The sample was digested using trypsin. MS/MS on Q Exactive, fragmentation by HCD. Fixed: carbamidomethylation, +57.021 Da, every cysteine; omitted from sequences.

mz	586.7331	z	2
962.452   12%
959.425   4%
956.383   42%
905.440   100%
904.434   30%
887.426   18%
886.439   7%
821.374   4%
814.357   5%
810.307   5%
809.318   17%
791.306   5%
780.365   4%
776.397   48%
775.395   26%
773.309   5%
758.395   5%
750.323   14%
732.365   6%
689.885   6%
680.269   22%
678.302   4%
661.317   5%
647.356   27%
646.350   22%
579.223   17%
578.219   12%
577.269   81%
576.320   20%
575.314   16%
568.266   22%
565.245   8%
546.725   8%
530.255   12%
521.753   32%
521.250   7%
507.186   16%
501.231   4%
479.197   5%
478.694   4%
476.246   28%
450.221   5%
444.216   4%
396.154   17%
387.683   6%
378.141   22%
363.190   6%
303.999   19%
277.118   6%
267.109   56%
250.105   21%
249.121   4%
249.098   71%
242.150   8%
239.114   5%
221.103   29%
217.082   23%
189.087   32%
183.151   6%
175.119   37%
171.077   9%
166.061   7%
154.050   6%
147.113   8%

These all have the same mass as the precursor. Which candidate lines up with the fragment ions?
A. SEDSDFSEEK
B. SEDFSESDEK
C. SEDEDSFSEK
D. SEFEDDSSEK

Option: D; peptide: SEFEDDSSEK. Matched b and y ions stand at 4 for A, 4 for B, 5 for C and 9 for D.

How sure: confident
Marked peaks:
| m/z | ion |
|---|---|
| 147.113 | y1 |
| 363.190 | y3 |
| 450.221 | y4 |
| 565.245 | y5 |
| 680.269 | y6 |
| 809.318 | y7 |
| 956.383 | y8 |
| 478.694 | y8++ |
| 217.082 | b2 |
| 791.306 | y7-H2O |
| 396.154 | y7-H2O++ |
| 189.087 | a2 |
| 578.219 | precursor-NH3++ |
| 479.197 | y8++ 13C |
Probably co-isolated: EHEEAVSVDR (2+), giving y1 175.119, b2 267.109, y4 476.246, y5 575.314, y6 646.350, y7 775.395, y8 904.434